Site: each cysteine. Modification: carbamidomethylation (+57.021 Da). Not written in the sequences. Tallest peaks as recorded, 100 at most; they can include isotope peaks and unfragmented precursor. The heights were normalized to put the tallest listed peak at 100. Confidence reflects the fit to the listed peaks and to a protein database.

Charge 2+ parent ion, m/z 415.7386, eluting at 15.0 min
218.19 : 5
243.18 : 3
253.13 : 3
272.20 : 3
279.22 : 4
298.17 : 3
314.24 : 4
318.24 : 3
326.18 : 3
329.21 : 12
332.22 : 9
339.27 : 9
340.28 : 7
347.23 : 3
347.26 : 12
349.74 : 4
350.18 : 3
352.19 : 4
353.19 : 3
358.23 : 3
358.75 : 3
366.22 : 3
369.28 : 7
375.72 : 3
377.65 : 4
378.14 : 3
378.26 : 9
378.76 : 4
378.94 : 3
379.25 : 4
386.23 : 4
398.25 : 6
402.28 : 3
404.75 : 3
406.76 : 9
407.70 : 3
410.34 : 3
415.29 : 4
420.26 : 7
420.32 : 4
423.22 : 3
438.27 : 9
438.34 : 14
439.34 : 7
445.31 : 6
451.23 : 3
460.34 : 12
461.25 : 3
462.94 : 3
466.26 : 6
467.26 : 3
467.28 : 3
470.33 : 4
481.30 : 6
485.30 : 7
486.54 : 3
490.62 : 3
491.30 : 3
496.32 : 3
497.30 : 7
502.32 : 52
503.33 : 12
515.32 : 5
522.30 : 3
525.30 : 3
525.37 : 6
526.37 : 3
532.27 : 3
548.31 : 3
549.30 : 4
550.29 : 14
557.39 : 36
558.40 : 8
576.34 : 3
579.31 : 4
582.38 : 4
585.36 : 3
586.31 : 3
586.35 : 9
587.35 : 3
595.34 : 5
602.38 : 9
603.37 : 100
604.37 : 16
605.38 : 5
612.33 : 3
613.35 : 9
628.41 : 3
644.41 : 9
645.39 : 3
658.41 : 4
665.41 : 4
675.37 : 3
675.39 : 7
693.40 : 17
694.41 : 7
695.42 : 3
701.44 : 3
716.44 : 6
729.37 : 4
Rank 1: GGLTGLNKA
Assignment confidence: secure
Molecular formula: C35H63N11O12
Monoisotopic mass: 829.4658 Da
Error: -3.8 ppm
Intensity explained: 39%
Backbone bonds with an ion: 6 of 8
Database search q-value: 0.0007
Neutral mass: 829.463 Da
Termini: one end was not made by the enzyme
Matched peaks: y2 at 218.19, b4 at 329.21, y3 at 332.22, y8-H2O++ at 378.26, b5 at 386.23, precursor-H2O++ at 406.76, y4 at 445.31, b6-H2O at 481.30, y5 at 502.32, y5 iso1 at 503.33, y6-NH3 at 586.35, y6-NH3 iso1 at 587.35, b7-H2O at 595.34, y6 at 603.37, y6 iso1 at 604.37, b7 at 613.35, y7 at 716.44

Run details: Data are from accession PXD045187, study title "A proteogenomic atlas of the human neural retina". The origin of the sample is Homo sapiens. Sample details: material: neural retina; clinical group: healthy (no visual impairment). Digestion was done with chymotrypsin. Acquisition was done on timsTOF Pro 2. The fragment scans are low resolution (about ±0.5 m/z).